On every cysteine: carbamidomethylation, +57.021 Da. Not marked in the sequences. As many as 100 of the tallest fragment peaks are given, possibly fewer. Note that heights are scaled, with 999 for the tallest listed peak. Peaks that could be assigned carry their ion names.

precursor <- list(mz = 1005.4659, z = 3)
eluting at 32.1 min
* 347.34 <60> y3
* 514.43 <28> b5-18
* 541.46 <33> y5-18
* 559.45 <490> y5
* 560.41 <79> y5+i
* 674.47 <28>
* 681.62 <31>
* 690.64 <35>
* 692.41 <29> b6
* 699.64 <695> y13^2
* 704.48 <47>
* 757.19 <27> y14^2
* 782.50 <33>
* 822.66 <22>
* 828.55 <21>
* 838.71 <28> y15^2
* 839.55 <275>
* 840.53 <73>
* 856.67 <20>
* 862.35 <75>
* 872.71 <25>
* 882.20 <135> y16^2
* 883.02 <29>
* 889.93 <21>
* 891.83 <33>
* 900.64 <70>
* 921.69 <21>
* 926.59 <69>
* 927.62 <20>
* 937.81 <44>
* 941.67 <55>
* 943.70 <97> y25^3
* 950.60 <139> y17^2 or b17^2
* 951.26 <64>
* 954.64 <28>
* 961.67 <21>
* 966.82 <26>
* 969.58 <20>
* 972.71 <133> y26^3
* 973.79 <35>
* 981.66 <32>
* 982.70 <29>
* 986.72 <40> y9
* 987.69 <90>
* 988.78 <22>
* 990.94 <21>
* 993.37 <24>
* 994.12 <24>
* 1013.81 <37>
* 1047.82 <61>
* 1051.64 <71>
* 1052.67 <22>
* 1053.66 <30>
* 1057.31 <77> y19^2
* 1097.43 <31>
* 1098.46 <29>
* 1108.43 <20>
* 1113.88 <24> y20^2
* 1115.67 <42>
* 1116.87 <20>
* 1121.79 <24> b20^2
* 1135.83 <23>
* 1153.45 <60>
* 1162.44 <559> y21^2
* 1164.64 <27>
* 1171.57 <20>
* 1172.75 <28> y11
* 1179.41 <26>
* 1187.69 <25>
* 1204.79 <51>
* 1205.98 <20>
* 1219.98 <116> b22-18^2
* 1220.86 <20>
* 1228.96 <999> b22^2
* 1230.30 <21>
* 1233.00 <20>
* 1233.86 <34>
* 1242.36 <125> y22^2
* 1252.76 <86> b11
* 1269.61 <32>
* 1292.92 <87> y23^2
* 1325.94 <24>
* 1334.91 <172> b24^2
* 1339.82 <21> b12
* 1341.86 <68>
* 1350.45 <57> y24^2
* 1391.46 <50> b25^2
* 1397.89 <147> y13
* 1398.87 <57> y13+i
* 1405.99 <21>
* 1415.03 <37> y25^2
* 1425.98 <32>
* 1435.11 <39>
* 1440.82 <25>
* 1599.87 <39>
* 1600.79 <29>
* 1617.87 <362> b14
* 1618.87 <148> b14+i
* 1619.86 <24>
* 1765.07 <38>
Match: VSEDTCPLNVHSYDPQGEGRVDPDLSK - secure, 99%
Modified residues: only the fixed ones | Formula: C126H196N36O48S | Theoretical neutral mass: 3013.3723 Da | Precursor error: +1.2 ppm | Explained intensity: 67% | Stretches of unproven order: N9-H11, P15-Q16, G17-E18, G19-R20, V21-D22, P23-D24, S26-K27

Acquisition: Note that the data were acquired on Orbitrap Fusion ETD with CID fragmentation. Fragment masses are of low resolution, good to about 0.5 m/z. No biological sample was used; the peptides were synthesised.